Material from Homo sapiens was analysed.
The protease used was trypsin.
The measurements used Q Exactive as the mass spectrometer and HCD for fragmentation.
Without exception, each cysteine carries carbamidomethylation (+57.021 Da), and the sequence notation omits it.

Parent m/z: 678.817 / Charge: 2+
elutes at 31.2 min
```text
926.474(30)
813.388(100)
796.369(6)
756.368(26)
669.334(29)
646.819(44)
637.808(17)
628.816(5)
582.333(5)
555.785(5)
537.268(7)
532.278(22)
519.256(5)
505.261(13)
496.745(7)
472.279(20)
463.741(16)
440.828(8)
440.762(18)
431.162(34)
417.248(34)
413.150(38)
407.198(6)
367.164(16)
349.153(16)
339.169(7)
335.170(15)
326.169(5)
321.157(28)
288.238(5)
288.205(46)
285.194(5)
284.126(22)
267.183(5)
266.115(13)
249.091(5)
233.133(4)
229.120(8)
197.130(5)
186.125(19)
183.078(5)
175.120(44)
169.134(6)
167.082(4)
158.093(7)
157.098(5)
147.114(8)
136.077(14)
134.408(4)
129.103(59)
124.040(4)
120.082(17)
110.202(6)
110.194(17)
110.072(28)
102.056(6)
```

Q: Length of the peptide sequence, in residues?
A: Its length is 12 residues.

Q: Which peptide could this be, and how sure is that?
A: {"[Gln->pyro-Glu]-QATM[Oxidation]LGSHDELR": "99%"}

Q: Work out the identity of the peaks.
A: E immonium (102.056), H immonium (110.072), y1-NH3 (158.093), y1 (175.120), b2 (183.078), internal TM[Oxidation] (249.091), b3-H2O (266.115), b3 (284.126), y2 (288.205), b4-CH4SO (367.164), y7++ (407.198), b4-H2O (413.150), y3 (417.248), b4 (431.162), y8++ (463.741), y4 (532.278), b6-CH4SO (537.268), precursor-CH4SO++ (646.819), y5 (669.334), y6 (756.368), y7-NH3 (796.369), y7 (813.388), y8 (926.474)

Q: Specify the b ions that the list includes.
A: b2, b3 and b4.

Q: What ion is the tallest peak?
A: mz=813.388; ion=y7; description=the last 7 residues (GSHDELR), charge 1+